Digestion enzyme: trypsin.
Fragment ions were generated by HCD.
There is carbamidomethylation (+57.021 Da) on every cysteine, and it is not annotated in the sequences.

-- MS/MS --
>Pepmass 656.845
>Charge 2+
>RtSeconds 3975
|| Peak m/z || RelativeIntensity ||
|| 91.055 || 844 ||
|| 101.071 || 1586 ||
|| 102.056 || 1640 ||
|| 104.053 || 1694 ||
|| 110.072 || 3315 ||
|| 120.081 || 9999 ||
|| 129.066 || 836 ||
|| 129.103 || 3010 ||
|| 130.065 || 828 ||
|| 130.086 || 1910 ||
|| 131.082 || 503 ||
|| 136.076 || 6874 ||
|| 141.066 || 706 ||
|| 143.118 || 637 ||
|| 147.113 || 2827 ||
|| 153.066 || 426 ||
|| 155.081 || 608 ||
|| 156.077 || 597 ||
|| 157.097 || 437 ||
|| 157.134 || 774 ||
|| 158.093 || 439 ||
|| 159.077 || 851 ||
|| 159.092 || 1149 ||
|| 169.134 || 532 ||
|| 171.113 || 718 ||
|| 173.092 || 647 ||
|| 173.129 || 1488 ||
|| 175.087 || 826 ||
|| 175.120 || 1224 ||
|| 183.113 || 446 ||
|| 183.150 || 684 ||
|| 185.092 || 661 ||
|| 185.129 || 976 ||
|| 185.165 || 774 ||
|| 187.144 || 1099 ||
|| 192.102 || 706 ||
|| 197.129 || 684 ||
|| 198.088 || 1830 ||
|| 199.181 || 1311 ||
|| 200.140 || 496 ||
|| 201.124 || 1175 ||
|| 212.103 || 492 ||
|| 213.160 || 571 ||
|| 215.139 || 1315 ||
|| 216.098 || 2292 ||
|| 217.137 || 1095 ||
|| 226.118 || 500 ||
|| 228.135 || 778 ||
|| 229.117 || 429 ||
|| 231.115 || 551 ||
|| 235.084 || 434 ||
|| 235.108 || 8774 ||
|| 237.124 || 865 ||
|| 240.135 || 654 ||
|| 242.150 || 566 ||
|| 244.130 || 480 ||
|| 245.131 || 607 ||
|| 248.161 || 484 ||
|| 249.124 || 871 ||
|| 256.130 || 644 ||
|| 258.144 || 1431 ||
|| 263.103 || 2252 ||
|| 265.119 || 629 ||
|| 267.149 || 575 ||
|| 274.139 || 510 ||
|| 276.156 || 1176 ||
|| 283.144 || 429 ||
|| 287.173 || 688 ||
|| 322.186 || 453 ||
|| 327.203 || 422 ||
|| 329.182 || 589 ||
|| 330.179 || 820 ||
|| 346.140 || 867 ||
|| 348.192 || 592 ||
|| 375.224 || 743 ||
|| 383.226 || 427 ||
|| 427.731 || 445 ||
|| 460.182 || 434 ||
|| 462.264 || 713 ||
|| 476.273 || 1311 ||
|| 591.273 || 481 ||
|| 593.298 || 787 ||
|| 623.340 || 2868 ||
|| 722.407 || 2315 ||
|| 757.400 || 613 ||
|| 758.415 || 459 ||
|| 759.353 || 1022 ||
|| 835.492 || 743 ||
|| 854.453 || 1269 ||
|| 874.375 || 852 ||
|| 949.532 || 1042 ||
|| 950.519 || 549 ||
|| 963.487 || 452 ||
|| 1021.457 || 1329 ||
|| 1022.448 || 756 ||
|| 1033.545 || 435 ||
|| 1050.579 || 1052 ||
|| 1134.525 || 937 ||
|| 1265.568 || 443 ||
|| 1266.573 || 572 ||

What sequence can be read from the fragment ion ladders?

The precursor has m/z 656.845 and charge 2+, which gives a neutral mass of 1311.675 Da.

We read the y series from the C-terminus, starting from water plus a proton (19.018):
y1 147.113: +128.095 = K
y2 276.156: +129.043 = E
y3 375.224: +99.068 = V
y4 476.273: +101.049 = T
y5 623.340: +147.067 = F
y6 722.407: +99.067 = V
y7 835.492: +113.085 = L/I
y8 949.532: +114.040 = N
y9 1050.579: +101.047 = T
Delta (MH+ - last y): 262.10 = a gap (could be D + F, in either order)

Reading the b ions from the N-terminus, with a proton (1.007) as the start:
b2 263.103: +262.096 = a gap (could be D + F, or M + M, in either order)
b? 591.273: +328.170 = a stretch that the mass alone does not identify

These steps get as far as [262.096]TNLVFTVEK, leaving the gaps open. Leu and Ile weigh the same, so both are written L.

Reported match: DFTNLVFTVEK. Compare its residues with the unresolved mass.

262.096 = DF (calculated 262.095)
Peptide mass: 1311.671 Da (calculated).

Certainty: very strong, 99%
Annotated peaks:
mz,ion
102.056,imm. E
120.081,imm. F
129.103,y1-H2O
130.086,y1-NH3
147.113,y1
235.108,a2
258.144,y2-H2O
263.103,b2
276.156,y2
327.203,int(NLV)
329.182,int(TNL)
330.179,int(VFT-H2O)
346.140,b3-H2O
348.192,int(VFT)
375.224,y3
460.182,b4-H2O
476.273,y4
591.273,b5
623.340,y5
722.407,y6
835.492,y7
949.532,y8
1033.545,y9-NH3
1050.579,y9
Probable second peptide in the scan: ASGVTTALMLFDGEGHGFR, 3+, precursor 655.99. Ions: b2 159.077, y1 175.120, b3 216.098, y2 322.186, y7 759.353, y8 874.375, y11 1265.568